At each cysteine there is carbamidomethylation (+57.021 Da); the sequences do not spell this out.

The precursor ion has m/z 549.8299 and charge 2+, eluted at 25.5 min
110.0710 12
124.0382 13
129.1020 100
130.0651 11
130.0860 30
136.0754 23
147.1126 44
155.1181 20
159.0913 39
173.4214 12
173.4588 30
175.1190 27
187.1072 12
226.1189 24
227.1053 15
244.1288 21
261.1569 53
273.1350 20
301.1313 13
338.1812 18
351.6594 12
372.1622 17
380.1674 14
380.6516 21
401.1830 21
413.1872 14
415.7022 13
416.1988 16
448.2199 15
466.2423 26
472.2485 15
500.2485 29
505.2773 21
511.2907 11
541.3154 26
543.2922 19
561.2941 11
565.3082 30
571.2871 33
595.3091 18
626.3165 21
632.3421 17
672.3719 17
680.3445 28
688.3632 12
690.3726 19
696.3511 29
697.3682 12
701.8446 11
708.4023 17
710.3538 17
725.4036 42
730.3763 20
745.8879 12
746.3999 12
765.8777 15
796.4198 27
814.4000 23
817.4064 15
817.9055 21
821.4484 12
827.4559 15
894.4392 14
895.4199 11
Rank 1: [Delta:H(2)C(2)]-KNIETLINK
Assignment confidence: 25%
Neutral mass: 1097.645 Da
Fragment annotation:
y1-H2O 129.1020
y2 261.1569
y1 147.1126
y1-NH3 130.0860
prec-NH3++ 541.3154
y2-NH3 244.1288
b1 155.1181
b5-NH3 595.3091
b6-NH3 708.4023
b4 511.2907

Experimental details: Organism: Fusobacterium nucleatum subsp. nucleatum ATCC 23726. The sample: strain: ATCC 23726. Protease for the digest: trypsin. Fragmentation by HCD; spectra measured on Orbitrap Fusion.